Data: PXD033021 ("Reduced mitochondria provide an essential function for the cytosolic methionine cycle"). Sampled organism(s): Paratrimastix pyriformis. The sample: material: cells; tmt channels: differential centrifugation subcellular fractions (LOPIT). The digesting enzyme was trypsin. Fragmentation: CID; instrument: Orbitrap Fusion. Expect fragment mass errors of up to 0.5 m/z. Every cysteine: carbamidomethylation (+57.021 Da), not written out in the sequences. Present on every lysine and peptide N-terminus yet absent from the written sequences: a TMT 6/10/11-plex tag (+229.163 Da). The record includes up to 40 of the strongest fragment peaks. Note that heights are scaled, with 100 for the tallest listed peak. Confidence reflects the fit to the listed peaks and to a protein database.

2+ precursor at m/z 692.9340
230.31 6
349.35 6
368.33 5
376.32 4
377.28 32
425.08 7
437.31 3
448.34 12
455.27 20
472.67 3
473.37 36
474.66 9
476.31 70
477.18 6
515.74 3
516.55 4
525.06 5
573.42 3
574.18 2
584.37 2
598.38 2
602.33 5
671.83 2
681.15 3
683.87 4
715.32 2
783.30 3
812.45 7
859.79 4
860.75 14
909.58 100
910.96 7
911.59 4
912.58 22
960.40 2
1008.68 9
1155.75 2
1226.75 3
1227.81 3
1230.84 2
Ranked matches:
#1 FVPPIEPK | 99%
Monoisotopic mass: 1383.8532 Da
Precursor mass error: +0.2 ppm
Intensity explained: 76%
Protein: UNC93-like protein MFSD11 (PAPYR_659, A0ABQ8UU54)
Protein's organism: Paratrimastix pyriformis
Neutral mass: 1383.853 Da
Labelled peaks:
| m/z | ion |
|---|---|
| 376.32 | y(1) |
| 377.28 | b(1) |
| 448.34 | a(2) |
| 455.27 | y(6)^2 or y(2)-18 |
| 473.37 | y(2) |
| 476.31 | b(2) |
| 477.18 | b(2) isotope |
| 573.42 | b(3) |
| 584.37 | y(3)-18 |
| 602.33 | y(3) |
| 683.87 | precursor-18^2 |
| 812.45 | y(5) |
| 909.58 | y(6) |
| 912.58 | b(6) |
| 1008.68 | y(7) |